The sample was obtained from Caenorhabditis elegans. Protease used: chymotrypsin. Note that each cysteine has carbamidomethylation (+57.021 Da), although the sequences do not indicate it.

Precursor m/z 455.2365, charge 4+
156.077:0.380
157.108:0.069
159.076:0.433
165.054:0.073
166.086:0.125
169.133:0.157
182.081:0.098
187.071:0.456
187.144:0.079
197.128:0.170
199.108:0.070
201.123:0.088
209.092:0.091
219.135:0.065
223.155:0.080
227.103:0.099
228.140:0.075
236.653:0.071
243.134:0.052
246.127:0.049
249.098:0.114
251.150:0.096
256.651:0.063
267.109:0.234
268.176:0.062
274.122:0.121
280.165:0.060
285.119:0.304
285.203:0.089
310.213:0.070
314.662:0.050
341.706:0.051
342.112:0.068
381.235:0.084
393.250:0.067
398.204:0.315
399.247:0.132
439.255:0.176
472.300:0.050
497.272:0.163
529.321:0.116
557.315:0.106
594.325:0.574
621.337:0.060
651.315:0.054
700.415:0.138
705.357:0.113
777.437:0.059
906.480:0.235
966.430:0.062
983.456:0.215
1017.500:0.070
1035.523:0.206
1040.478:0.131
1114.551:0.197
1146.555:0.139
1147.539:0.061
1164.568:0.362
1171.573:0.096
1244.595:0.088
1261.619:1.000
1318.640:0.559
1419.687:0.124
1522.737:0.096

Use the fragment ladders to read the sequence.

Neutral mass 1816.917 Da (precursor m/z 455.2365, 4+).

y series, C-terminal residue first, counted from water plus a proton (19.018):
y1 166.086: +147.068 = F
y ion 621.337: +455.251 = a gap, left open
y ion 777.437: +156.100 = R
y ion 906.480: +129.043 = E
y ion 1035.523: +129.043 = E
y ion 1164.568: +129.045 = E
y ion 1261.619: +97.051 = P
y ion 1318.640: +57.021 = G
y ion 1419.687: +101.047 = T
Delta mass, final y ion to intact peptide (MH+): 398.24 = a gap, left open

b ions: N-terminus first, starting mass one proton (1.007):
b2 285.203: +284.196 = a gap (could be K + R, in either order)
b3 399.247: +114.044 = N
b5 557.315: +158.068 = a gap (could be A + S, or G + T, in either order)

That gives <gap 284.196>NTGPEEER<gap 455.251>F; these steps do not settle the rest.

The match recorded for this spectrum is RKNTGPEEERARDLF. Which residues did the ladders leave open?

284.196 Da is RK, whose residues add up to 284.196.
455.251 Da is ARDL, whose residues add up to 455.249.
Its calculated mass is 1816.918 Da, and the precursor gives 1816.917.

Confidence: secure, 99%
Annotation:
  166.086 y1
  268.176 b2-NH3
  285.203 b2
  381.235 b3-H2O
  399.247 b3
  529.321 a5
  557.315 b5
  621.337 y5
  651.315 y11-NH3^2
  777.437 y6
  906.480 y7
  1035.523 y8
  1146.555 y9-H2O
  1147.539 y9-NH3
  1164.568 y9
  1244.595 y10-NH3
  1261.619 y10
  1318.640 y11
  1419.687 y12
  1522.737 b13-NH3